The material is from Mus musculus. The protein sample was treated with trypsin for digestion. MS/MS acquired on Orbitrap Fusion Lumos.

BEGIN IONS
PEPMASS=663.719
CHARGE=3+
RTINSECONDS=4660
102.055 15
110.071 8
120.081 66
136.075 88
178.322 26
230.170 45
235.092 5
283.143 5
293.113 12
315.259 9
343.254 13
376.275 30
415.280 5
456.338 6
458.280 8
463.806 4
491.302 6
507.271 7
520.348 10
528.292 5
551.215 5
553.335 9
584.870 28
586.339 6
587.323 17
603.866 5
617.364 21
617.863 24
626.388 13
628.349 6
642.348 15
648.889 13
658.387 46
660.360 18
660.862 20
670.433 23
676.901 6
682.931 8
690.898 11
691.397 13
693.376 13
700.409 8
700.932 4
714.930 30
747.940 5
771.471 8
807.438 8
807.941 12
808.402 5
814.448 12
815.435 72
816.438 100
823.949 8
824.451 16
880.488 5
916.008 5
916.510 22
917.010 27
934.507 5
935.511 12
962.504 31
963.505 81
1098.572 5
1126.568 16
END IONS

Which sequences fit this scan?
[TMT6plex]-ILVDLERLDW[Oxidation]DK[TMT6plex] (highly likely)

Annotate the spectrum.
376.28 = y1+ +K[TMT6plex]; 491.30 = y2+ +D; 693.38 = y3+ +W[Oxidation]; 808.40 = y4+ +D; 660.36 = y8++; 823.95 = y11++ +LVD; 343.25 = b1+ +[TMT6plex]-I; 456.34 = b2+ +L; 670.43 = b4+ +VD; 648.89 = b9++; 807.44 = b11++ +W[Oxidation]D; 815.44 = y11-NH3++; 315.26 = a1+; 102.06 = immonium E; 230.17 = cleaved tag; 660.86 = y8++ isotope; 807.94 = b11++ isotope

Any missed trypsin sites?
1 in total, after R7.

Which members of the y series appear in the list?
y1, y2, y3, y4, y8 and y11.

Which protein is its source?
Glycogen phosphorylase, muscle form (Pygm, Q9WUB3), residues 353 to 364.

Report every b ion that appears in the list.
b1, b2, b4, b9 and b11.